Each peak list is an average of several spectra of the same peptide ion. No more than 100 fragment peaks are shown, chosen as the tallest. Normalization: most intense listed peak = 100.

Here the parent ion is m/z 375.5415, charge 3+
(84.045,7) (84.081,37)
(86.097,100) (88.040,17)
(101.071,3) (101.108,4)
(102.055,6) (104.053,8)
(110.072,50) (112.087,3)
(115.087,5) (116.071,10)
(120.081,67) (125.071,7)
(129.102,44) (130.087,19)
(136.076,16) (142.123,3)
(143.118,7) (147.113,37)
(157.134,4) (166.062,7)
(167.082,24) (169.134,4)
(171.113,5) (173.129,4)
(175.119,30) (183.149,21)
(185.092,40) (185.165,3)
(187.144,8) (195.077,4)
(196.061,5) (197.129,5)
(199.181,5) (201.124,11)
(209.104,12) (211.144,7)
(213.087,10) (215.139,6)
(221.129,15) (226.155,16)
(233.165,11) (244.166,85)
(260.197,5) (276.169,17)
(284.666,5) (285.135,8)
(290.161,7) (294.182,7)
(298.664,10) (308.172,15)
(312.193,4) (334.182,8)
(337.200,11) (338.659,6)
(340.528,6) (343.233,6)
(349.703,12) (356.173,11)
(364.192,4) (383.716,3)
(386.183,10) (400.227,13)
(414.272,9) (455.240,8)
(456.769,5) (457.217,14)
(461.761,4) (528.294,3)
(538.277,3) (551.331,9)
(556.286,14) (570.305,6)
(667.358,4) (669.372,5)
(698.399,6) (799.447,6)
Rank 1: DPITFHAVPK
Confidence in the match: 99%
Cleavages seen: 9 of 9
Species: Escherichia coli
Order not shown by the fragments: none
Fragment ions:
- imm(L/I), 86.097
- y2, 244.166
- imm(F), 120.081
- imm(H), 110.072
- y1-H2O, 129.102
- a2, 185.092
- imm(K-NH3), 84.081
- y1, 147.113
- internal PI-CO, 183.149
- y1-NH3, 130.087
- y5 2+, 276.169
- a1, 88.040
- y2-H2O, 226.155
- internal HAV, 308.172
- internal TFHA, 457.217
- y7 2+, 400.227
- y6 2+, 349.703
- internal HA, 209.104
- internal FHA, 356.173
- y9 3+, 337.200
- internal TFH, 386.183
- b2, 213.087
- y4, 414.272
- y5, 551.331
- internal FHAV, 455.240
- internal IT-CO, 187.144
- internal FH, 285.135
- internal PIT-H2O, 294.182
- internal AV-CO, 143.118
- internal PI, 211.144
- y3, 343.233
- internal IT, 215.139
- y7, 799.447
- y6, 698.399
- y8 2+, 456.769
- internal VP, 197.129
- internal AV, 171.113
- internal PIT, 312.193
- internal PITFHA, 667.358
- b2-H2O, 195.077
- imm(K), 101.108
- internal VP-CO, 169.134

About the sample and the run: This one is from Escherichia coli. The fragmentation method was HCD.